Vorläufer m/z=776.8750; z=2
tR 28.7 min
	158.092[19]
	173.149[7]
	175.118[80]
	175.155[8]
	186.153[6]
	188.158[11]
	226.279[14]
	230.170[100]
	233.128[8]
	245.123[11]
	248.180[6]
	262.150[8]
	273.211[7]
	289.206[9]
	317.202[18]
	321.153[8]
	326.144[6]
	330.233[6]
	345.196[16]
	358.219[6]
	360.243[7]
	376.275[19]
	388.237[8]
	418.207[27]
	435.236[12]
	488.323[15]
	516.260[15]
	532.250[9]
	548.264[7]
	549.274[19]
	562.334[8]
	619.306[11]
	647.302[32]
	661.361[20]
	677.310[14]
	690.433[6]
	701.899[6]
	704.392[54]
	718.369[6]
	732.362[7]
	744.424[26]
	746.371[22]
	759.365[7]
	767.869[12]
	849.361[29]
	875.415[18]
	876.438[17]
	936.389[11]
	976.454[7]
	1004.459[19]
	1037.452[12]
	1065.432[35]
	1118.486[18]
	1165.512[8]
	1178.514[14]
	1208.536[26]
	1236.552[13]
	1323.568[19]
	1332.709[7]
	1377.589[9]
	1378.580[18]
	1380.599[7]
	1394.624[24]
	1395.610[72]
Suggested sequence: [TMT6plex]-SAC[Carbamidomethyl]EGDSELLSR
Estimated probability: 0.99
Competing matches: none close
Elemental formula: C59[13C]4H106N17[15N]O25S
Theoretical neutral mass: 1551.7402 Da
Precursor error: -3.0 ppm
Cleavages seen: 10 of 11
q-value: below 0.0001
Protein's organism: Homo sapiens
Measured neutral mass: 1551.735 Da
Stretches of unproven order: G5-D6
What each peak is:
	158.092[19] "y1-NH3"
	173.149[7] "?"
	175.118[80] "y1"
	175.155[8] "?"
	186.153[6] "?"
	188.158[11] "?"
	226.279[14] "?"
	230.170[100] "whole tag"
	233.128[8] "?"
	245.123[11] "y2-NH3"
	248.180[6] "?"
	262.150[8] "y2"
	273.211[7] "?"
	289.206[9] "a1"
	317.202[18] "b1"
	321.153[8] "?"
	326.144[6] "?"
	330.233[6] "?"
	345.196[16] "?"
	358.219[6] "?"
	360.243[7] "a2"
	376.275[19] "?"
	388.237[8] "b2"
	418.207[27] "?"
	435.236[12] "?"
	488.323[15] "y4"
	516.260[15] "?"
	532.250[9] "?"
	548.264[7] "b3"
	549.274[19] "?"
	562.334[8] "?"
	619.306[11] "?"
	647.302[32] "?"
	661.361[20] "?"
	677.310[14] "b4"
	690.433[6] "?"
	701.899[6] "?"
	704.392[54] "y6"
	718.369[6] "?"
	732.362[7] "?"
	744.424[26] "?"
	746.371[22] "?"
	759.365[7] "?"
	767.869[12] "prec-H2O^2"
	849.361[29] "b6"
	875.415[18] "?"
	876.438[17] "y8"
	936.389[11] "b7"
	976.454[7] "?"
	1004.459[19] "?"
	1037.452[12] "?"
	1065.432[35] "b8"
	1118.486[18] "?"
	1165.512[8] "y10"
	1178.514[14] "b9"
	1208.536[26] "?"
	1236.552[13] "y11"
	1323.568[19] "?"
	1332.709[7] "?"
	1377.589[9] "?"
	1378.580[18] "?"
	1380.599[7] "?"
	1394.624[24] "?"
	1395.610[72] "?"

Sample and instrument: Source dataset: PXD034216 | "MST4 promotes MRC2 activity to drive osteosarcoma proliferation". Species sampled: Homo sapiens. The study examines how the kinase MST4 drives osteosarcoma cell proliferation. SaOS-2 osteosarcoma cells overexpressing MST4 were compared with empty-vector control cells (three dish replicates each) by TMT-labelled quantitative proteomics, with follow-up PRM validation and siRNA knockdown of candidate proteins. Experimental condition: strain: SaOS-2; material: osteosarcoma cells; tmt mix: MST4 overexpression and empty vector control, three replicates each. The digesting enzyme was trypsin. These are HCD spectra acquired on Orbitrap Fusion.